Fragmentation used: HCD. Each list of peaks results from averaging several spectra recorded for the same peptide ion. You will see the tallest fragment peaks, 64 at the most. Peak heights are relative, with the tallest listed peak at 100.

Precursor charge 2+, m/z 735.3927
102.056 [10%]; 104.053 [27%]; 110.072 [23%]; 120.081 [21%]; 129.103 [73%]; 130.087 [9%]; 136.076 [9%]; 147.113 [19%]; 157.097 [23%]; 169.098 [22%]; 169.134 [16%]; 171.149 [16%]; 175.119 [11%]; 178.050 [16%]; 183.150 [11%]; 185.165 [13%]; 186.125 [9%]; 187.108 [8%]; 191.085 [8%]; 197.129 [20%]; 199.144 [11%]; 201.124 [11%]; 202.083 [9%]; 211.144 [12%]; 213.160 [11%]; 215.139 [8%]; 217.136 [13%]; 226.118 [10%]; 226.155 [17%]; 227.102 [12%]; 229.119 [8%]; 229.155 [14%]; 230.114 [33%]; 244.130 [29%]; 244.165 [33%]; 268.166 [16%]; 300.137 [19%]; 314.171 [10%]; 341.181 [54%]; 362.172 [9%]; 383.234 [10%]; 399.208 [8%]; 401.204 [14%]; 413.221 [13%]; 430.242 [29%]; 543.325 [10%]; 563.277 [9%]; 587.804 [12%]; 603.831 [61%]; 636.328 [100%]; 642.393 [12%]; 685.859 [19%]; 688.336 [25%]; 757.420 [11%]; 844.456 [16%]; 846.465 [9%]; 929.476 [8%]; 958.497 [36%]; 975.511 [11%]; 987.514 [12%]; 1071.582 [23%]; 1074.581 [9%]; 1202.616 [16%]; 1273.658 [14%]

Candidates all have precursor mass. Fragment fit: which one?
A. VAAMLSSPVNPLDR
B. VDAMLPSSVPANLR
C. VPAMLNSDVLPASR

C; VPAMLNSDVLPASR. b and y ions with a match: 3 for A, 2 for B and 14 for C.

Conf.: 99%
Annotation:
  958.497 y9
  430.242 y4
  104.053 imm(M)
  1071.582 y10
  197.129 b2
  685.859 y13++
  300.137 int(PAM)
  844.456 y8
  1202.616 y11
  169.134 a2
  268.166 b3
  1273.658 y12
  413.221 int(PAML)
  642.393 y6
  175.119 y1
  757.420 y7
  543.325 y5
  399.208 b4